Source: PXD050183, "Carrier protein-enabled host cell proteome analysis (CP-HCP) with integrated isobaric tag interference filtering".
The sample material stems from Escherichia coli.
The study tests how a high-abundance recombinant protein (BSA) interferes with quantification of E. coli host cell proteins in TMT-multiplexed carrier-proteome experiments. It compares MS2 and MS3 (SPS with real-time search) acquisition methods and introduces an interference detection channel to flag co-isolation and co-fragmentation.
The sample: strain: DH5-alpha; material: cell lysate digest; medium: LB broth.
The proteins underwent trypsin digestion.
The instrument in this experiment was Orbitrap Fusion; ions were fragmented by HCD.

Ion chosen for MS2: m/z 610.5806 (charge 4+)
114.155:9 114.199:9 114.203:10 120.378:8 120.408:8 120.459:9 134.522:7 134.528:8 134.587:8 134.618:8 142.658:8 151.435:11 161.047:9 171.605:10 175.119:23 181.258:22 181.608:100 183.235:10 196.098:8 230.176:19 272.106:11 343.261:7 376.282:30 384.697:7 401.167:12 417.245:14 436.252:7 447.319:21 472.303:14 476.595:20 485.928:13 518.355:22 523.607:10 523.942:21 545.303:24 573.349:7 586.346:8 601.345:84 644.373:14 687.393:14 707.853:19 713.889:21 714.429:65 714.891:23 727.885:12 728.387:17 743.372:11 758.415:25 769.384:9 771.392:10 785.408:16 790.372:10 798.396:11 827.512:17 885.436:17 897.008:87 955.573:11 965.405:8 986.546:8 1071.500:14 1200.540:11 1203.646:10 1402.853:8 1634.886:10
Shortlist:
  (+229.16)-LEEIIQAHD(-18.01)GHNLNVQLER (confidence 80%)
Observed mass: 2438.293 Da
Peak assignments: y1 = 175.119, b1 = 343.261, y3 = 417.245, y7++ = 436.252, b2 = 472.303, b12+++ = 523.607, y4 = 545.303, a3 = 573.349, b3 = 601.345, y5 = 644.373, b4 = 714.429, b11++ = 727.885, b11++ M+1 = 728.387, y6 = 758.415, y14-NH3++ = 798.396, b5 = 827.512, b6 = 955.573